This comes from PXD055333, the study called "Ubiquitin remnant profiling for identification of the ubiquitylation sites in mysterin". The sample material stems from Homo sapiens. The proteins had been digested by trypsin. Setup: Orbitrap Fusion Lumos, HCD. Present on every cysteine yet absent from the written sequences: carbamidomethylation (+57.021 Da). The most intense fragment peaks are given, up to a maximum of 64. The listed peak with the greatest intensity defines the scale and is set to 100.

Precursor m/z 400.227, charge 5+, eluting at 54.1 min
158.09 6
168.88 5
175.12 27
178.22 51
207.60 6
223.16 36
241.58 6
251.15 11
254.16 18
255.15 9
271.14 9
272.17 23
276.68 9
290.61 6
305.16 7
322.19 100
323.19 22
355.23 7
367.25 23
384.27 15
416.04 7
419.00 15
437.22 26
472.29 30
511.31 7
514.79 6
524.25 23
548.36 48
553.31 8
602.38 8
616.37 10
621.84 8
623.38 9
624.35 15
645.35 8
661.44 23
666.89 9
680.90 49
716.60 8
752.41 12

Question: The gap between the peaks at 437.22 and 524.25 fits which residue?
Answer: gap=87.03; residue=serine (S); residue mass=87.03

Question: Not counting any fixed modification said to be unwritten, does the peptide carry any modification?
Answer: Yes, it bears a diglycine remnant of ubiquitin on K4.

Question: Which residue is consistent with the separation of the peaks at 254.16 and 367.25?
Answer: The observed gap, 113.09, agrees with the residue mass of leucine or isoleucine (L/I), 113.08.

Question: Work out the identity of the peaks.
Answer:
y1 175.12
y2 322.19
y3 437.22
y4 524.25
b2 254.16
b3 367.25
b9^2+ 511.31
b11^2+ 616.37
b12^2+ 680.90
y1-NH3 158.09
y2-NH3 305.16
y11-H2O^2+ 621.84

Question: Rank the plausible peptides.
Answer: RPIK[GG]GAAGRPLELSDFR
Conf.: 0.99
Competing matches: none